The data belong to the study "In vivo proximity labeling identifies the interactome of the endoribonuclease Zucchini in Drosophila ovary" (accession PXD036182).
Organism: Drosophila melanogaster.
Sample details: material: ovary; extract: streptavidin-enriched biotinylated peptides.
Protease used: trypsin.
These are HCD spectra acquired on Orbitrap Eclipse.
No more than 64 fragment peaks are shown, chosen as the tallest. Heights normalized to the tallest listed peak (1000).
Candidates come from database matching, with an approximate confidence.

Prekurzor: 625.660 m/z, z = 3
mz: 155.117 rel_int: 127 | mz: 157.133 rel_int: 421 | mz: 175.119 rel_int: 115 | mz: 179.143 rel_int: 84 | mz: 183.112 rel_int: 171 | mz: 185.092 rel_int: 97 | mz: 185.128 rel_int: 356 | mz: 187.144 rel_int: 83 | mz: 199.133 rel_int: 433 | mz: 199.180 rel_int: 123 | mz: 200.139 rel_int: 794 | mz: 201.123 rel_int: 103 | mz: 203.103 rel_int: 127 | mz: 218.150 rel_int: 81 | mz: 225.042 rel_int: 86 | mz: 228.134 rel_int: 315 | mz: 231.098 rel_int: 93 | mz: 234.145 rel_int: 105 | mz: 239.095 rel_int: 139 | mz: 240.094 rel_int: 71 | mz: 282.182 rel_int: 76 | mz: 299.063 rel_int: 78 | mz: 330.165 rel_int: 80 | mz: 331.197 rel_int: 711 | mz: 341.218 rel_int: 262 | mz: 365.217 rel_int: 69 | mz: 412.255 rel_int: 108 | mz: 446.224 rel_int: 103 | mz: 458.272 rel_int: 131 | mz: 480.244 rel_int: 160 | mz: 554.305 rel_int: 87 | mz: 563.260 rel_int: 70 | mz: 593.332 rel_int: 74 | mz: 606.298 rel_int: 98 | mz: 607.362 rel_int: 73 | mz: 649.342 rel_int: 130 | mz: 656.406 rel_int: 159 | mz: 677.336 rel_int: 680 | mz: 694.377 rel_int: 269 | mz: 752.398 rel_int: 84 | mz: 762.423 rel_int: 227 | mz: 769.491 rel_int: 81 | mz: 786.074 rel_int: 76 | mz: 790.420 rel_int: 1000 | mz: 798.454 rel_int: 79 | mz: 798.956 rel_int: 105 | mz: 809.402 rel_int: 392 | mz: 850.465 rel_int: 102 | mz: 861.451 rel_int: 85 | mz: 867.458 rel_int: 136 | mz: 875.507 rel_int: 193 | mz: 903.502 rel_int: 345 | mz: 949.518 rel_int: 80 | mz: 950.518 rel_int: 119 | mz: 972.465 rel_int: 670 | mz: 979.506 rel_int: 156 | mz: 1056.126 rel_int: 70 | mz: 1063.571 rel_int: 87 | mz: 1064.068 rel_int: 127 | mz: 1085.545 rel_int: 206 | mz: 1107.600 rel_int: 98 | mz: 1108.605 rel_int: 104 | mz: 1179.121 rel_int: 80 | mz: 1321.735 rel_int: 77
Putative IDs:
1) GRSTGFALIYDTLDFAK, probability 99%
PTMs: none; Backbone bonds with an ion: 10 of 16; Source protein: 40S ribosomal protein S24 (RpS24, Q9W229); Species: Drosophila melanogaster; Neutral mass: 1873.958 Da; Residues whose order the peaks leave open: G1-F6, A16-K17
Peak assignments:
- y3^2, 183.112
- y2-18, 200.139
- y2-17, 201.123
- y2, 218.150
- b7-18^2, 330.165
- y3, 365.217
- y4, 480.244
- y5, 593.332
- b6, 606.298
- a7, 649.342
- b7, 677.336
- y6, 694.377
- a8, 762.423
- b8, 790.420
- y7, 809.402
- a9, 875.507
- b9, 903.502
- y8, 972.465
- y9, 1085.545